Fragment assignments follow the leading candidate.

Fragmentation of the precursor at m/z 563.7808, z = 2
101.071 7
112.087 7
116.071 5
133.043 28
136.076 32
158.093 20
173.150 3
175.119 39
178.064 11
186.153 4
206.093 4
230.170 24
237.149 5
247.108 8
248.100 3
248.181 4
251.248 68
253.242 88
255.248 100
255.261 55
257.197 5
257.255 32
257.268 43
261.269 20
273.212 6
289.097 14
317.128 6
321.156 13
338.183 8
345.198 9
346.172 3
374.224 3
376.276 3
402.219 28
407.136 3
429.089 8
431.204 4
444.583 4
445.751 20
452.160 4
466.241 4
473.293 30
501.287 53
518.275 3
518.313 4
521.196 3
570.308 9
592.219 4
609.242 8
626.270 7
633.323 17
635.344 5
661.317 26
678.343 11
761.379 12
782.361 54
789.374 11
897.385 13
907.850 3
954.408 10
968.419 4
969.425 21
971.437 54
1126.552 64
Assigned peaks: y1 +R (175.119), y2 +Y (338.183), y3 +Q (466.241), y4 +C[Carbamidomethyl] (626.270), y6 +GV (782.361), b1 +[TMT6plex]-D (345.198), b2 +G (402.219), b3 +V (501.287), b4 +C[Carbamidomethyl] (661.317), b5 +Q (789.374), y1-NH3 (158.093), y2-NH3 (321.156), y4-NH3 (609.242), a2 (374.224), a3 (473.293), a4 (633.323), a5 (761.379), precursor (1126.552), GVC[Carbamidomethyl] internal (317.128), C[Carbamidomethyl]QY internal (452.160), imm Q (101.071), imm R-NH3 (112.087), imm C(cam) (133.043), imm Y (136.076), tag ion (230.170)
Likeliest peptide: [TMT6plex]-DGVC[Carbamidomethyl]QYR [high, 99%]
Modified residues: a TMT 6/10/11-plex tag on the N-terminus and carbamidomethylation on C4
Chemical formula: C44[13C]4H76N13[15N]O15S
Mass error: +2.7 ppm
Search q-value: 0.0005
From protein: Group XIIB secretory phospholipase A2-like protein (A0A3Q2CL93)
Order not fixed by the main ion series: none

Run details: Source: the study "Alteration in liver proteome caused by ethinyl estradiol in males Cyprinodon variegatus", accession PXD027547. Derived from Cyprinodon variegatus. Recorded for this sample: run type: fraction series; material: liver; sex: male; TMT mix: 5 ethinyl estradiol 100 ng/L pools and 5 solvent control (DMSO) pools; time: 7 days exposure. Digestion protease: trypsin. MS/MS acquired on LTQ Orbitrap Elite.